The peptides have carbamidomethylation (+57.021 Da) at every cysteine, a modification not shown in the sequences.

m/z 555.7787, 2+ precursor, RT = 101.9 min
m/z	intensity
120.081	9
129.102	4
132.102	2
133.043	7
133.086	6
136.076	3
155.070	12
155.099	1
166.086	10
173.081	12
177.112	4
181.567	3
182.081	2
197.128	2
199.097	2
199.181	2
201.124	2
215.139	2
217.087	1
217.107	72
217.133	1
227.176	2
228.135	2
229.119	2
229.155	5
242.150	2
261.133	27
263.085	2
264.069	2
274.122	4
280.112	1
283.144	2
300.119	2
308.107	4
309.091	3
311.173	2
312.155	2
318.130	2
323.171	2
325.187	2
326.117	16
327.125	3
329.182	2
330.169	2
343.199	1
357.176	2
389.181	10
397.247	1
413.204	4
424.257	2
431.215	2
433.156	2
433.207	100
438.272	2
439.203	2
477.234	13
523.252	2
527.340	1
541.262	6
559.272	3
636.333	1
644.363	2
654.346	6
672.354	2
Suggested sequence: AGISETIICF (0.90)
Intensity explained: 17% | Cleavages seen: 6 of 9 | Protein: Solute carrier family 25 member 33 (SLC25A33, Q9BSK2) | Residues: 195-204
Identified fragments:
  166.086 y1
  326.117 y2
  439.203 y3
  242.150 b3
  329.182 b4
  559.272 b6
  672.354 b7
  308.107 y2-H2O
  311.173 b4-H2O
  541.262 b6-H2O
  654.346 b7-H2O
  644.363 a7
  120.081 imm. F
  133.043 imm. C(cam)

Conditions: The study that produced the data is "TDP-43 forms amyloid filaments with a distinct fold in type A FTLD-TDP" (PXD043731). Sample origin: Homo sapiens. Peptides were generated by digestion with chymotrypsin. Setup: Orbitrap Eclipse, HCD.